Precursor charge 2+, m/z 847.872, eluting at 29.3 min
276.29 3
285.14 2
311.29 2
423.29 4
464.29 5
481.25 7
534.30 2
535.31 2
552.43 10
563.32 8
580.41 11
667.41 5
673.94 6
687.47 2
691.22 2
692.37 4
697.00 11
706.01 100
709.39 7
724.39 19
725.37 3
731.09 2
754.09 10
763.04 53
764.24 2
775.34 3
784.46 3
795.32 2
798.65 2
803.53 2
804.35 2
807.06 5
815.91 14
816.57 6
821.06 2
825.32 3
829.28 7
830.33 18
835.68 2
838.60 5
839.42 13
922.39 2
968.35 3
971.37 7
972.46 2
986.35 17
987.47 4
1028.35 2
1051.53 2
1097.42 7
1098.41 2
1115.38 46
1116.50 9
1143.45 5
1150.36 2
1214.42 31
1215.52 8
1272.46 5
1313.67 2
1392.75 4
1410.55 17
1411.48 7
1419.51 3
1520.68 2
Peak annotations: y2 +TR = 276.29 | y3 +M(+15.99) = 423.29 | y5 +DE = 667.41 | y6 +G = 724.39 | y8 +M(+15.99)D = 986.35 | y9 +E = 1115.38 | y10 +V = 1214.42 | y11 +V = 1313.67 | y12 +P = 1410.55 | y12(2+) = 706.01 | y13(2+) +N = 763.04 | b3 +VAN = 285.14 | b5 +PV = 481.25 | b6 +V = 580.41 | b7 +E = 709.39 | b9 +M(+15.99)D = 971.37 | b11 +GD = 1143.45 | b12 +E = 1272.46 | b13 +M(+15.99) = 1419.51 | b14 +T = 1520.68 | y4-H2O = 534.30 | y8-H2O = 968.35 | y9-H2O = 1097.42 | y12-H2O(2+) = 697.00 | y13-H2O(2+) = 754.09 | b5-NH3 = 464.29 | b6-NH3 = 563.32 | b7-NH3 = 692.37 | a6 or y4 = 552.43 | y6 iso1 = 725.37 | b9 iso1 = 972.46 | y8 iso1 = 987.47 | y9 iso1 = 1116.50 | y10 iso1 = 1215.52 | y12 iso1 = 1411.48
Possible peptides:
* VANPVVEM(+15.99)DGDEM(+15.99)TR, high, 99%
PTMs: oxidation on M8 and oxidation on M13 | Chemical formula: C67H111N19O28S2 | Theoretical neutral mass: 1693.7287 Da | Share of listed intensity explained: 79% | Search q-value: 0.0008 | Stretches of unproven order: V1-A2, M8-D9

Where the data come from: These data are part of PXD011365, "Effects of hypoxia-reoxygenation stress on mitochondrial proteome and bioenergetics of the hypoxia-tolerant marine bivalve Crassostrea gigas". Derived from Magallana gigas. The sample: material: gill mitochondria. Proteolysis was carried out with trypsin. Method used for fragmentation: CID. Fragment tolerance: 0.5 m/z.